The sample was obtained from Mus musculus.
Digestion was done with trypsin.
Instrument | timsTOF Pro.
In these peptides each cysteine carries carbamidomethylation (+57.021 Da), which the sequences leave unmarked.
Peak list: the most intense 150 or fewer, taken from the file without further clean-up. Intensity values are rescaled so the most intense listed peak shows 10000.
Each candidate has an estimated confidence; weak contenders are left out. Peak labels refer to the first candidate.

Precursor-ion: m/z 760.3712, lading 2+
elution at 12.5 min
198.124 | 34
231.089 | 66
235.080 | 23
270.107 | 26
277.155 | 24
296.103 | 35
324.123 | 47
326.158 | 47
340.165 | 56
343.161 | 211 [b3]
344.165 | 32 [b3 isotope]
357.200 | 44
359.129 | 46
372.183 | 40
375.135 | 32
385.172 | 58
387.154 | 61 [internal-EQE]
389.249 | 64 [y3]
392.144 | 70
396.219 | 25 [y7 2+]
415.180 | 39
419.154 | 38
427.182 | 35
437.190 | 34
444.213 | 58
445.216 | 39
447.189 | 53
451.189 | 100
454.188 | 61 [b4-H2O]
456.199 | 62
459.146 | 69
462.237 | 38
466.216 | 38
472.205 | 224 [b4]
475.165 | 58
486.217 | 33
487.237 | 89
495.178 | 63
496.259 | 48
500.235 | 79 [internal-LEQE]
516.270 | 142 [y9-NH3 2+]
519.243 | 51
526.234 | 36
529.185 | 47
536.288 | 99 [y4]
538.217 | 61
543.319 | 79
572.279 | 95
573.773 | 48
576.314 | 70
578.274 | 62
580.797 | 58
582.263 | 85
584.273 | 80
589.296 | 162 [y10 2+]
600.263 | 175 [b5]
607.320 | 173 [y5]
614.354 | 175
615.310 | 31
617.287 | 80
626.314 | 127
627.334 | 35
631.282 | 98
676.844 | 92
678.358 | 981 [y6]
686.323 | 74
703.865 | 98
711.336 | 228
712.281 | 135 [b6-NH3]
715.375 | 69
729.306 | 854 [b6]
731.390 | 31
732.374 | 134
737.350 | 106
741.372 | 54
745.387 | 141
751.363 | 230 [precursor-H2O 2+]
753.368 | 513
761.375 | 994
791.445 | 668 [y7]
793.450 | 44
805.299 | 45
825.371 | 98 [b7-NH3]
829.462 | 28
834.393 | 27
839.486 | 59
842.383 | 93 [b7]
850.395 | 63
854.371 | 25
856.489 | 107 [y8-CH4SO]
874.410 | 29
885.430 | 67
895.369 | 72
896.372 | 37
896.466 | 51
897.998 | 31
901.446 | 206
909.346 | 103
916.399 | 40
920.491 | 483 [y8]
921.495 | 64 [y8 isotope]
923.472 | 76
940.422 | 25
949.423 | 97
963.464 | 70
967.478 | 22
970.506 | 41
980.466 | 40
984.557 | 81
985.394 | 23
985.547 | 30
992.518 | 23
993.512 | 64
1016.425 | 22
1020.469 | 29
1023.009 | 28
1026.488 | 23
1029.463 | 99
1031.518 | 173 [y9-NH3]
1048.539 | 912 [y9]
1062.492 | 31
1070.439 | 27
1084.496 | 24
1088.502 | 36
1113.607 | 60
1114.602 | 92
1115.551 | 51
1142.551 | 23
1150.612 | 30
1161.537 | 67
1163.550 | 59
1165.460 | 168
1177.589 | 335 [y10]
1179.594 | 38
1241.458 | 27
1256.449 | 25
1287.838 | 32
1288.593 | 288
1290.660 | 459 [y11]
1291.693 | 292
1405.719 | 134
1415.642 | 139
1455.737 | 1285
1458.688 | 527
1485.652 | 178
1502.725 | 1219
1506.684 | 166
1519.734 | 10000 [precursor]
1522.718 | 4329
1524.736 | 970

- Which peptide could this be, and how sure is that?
  DNLEQEIAAM(ox)NKK - almost certain

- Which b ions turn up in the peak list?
  b3, b4, b5, b6 and b7.

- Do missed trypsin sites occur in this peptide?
  1 left uncut: after K12.

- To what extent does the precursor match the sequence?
  theoretical_mz=760.3747; error=-4.6 ppm.

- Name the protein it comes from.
  Mitofusin-2 (Mfn2, Q80U63), residues 708 to 720.